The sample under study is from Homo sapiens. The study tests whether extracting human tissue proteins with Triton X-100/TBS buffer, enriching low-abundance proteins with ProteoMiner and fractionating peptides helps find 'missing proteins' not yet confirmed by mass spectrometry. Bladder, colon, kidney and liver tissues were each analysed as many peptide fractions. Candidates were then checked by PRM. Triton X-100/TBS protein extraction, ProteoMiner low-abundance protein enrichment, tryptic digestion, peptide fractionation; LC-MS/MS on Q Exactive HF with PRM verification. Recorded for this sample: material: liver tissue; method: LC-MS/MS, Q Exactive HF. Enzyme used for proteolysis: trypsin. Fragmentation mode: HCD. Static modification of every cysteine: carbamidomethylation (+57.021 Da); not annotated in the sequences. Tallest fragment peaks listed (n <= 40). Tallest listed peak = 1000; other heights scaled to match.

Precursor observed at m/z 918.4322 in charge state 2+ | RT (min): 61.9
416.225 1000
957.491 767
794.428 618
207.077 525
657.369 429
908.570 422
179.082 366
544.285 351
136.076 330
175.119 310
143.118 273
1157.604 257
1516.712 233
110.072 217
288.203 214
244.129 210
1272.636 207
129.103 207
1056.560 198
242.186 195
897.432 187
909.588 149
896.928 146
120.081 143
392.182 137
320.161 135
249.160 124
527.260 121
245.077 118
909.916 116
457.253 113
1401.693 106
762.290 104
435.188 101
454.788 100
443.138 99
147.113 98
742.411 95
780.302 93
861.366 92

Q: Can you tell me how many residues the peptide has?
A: A total of 15 residues.

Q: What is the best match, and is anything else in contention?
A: [Carbamyl]-YLDEDTVYHLQPSGR
Assignment confidence: 0.99

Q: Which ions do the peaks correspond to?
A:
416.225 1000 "y4"
957.491 767 "y8"
794.428 618 "y7"
207.077 525 "b1"
657.369 429 "y6"
908.570 422 "?"
179.082 366 "a1"
544.285 351 "y5"
136.076 330 "Y immonium"
175.119 310 "y1"
143.118 273 "?"
1157.604 257 "y10"
1516.712 233 "y13"
110.072 217 "H immonium"
288.203 214 "?"
244.129 210 "?"
1272.636 207 "y11"
129.103 207 "?"
1056.560 198 "y9"
242.186 195 "?"
897.432 187 "?"
909.588 149 "?"
896.928 146 "?"
120.081 143 "?"
392.182 137 "?"
320.161 135 "b2"
249.160 124 "?"
527.260 121 "y5-17"
245.077 118 "internal-DE"
909.916 116 "parent-17^2"
457.253 113 "?"
1401.693 106 "?"
762.290 104 "b6-18"
435.188 101 "b3"
454.788 100 "?"
443.138 99 "?"
147.113 98 "?"
742.411 95 "?"
780.302 93 "b6"
861.366 92 "b7-18"

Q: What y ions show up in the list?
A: y1, y4, y5, y6, y7, y8, y9, y10, y11 and y13.

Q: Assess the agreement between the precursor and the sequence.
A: The theoretical value, m/z 918.4316, yields a relative error of +0.7 ppm.